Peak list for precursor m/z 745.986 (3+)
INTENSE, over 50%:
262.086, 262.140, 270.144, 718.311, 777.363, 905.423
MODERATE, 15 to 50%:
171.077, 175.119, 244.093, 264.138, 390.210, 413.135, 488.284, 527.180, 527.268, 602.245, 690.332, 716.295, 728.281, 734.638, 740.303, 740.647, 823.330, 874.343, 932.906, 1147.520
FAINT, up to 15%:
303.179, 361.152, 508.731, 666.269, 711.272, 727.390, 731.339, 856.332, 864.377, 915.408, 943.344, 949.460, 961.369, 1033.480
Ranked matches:
1. DQQHDSYSQNQQSYHSQR [99%]
Mods: none; Chemical formula: C90H130N32O36; Theoretical neutral mass: 2234.9325 Da; Share of listed intensity explained: 50%; Bond coverage: 15 of 17; Residues whose order the peaks leave open: D1-Q2, D5-S6
What each peak is:
  175.12 y(1)
  244.09 b(2)
  264.14 y(4) 2+
  303.18 y(2)
  390.21 y(3)
  508.73 y(8)-NH3 2+
  527.27 y(4)
  602.25 b(10) 2+
  666.27 b(11) 2+
  690.33 y(5)
  711.27 b(6)
  740.30 parent-NH3 3+
  777.36 y(6)
  856.33 b(7)-H2O
  864.38 y(14) 2+
  874.34 b(7)
  905.42 y(7)
  932.91 y(15) 2+
  943.34 b(8)-H2O
  961.37 b(8)
  1033.48 y(8)
  1147.52 y(9)

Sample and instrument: The specimen is from Homo sapiens. Fragmentation technique: HCD.